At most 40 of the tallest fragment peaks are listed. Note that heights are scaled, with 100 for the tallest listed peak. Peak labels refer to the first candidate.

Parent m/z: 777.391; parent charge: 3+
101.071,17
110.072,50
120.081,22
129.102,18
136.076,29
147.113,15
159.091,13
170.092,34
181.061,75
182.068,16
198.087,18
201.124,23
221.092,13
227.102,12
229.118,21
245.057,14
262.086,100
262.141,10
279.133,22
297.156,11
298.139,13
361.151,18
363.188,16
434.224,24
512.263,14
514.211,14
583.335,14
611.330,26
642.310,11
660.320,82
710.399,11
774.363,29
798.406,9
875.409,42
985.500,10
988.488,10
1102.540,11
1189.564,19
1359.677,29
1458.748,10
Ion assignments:
- b2, 262.086
- y6, 660.320
- imm H, 110.072
- y8, 875.409
- y7, 774.363
- y13, 1359.677
- y4, 434.224
- internal-IS, 201.124
- imm F, 120.081
- y11, 1189.564
- b3, 361.151
- b2-CH4SO, 198.087
- y1-H2O, 129.102
- y3, 363.188
- y1, 147.113
- internal-FNLH, 512.263
- b2-NH3, 245.057
- internal-PEATD, 514.211
- internal-PEA, 298.139
- internal-PE, 227.102
- b3-CH4SO, 297.156
- y10, 1102.540
- y6-H2O, 642.310
- y14, 1458.748
- y2, 262.141
- y9, 988.488
- y18²⁺, 985.500
- y15²⁺, 798.406
Suggested sequence: NM(+15.99)VFNLHVGISNLTNPEATDK
Probability correct: 90%
Mods: oxidation on M2; Cleavages seen: 15 of 20; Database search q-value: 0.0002; Source protein: FACT complex subunit spt16 (dre4, Q8IRG6); Residues the ladder does not order: N1-M2, F4-L6, G9-I10, P16-E17

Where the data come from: Species of origin: Drosophila melanogaster. The peptides result from digestion with trypsin. Fragmentation by HCD; spectra measured on Q Exactive.